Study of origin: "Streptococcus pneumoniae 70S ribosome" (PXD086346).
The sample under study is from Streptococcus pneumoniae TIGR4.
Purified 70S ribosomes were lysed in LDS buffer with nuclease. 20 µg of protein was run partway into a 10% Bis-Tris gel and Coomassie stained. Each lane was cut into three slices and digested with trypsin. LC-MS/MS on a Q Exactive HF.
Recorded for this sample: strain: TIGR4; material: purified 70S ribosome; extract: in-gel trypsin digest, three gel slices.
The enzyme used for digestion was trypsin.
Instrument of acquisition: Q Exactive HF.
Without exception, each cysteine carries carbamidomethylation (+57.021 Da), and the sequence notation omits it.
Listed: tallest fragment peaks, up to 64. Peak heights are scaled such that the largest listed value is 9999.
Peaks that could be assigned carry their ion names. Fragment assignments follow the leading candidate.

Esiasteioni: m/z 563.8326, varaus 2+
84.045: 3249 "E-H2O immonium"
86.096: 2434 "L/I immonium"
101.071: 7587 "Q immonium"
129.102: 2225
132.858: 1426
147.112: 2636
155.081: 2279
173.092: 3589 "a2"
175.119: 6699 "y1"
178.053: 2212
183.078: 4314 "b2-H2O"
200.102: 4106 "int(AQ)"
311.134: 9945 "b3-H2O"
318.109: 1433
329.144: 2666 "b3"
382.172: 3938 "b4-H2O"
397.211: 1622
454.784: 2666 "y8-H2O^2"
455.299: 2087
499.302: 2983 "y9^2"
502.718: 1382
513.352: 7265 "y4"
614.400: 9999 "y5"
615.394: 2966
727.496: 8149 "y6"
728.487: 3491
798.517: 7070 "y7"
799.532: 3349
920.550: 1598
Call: EAQALTPIKR (almost certain)
Mods: none; Formula: C49H87N15O15; Calculated mass: 1125.6506 Da; Explained intensity: 75%; Protein match: NADP-dependent glyceraldehyde-3-phosphate dehydrogenase (gapN, A0A0H2UQ00); Organism: Streptococcus pneumoniae; Precursor neutral mass: 1125.651 Da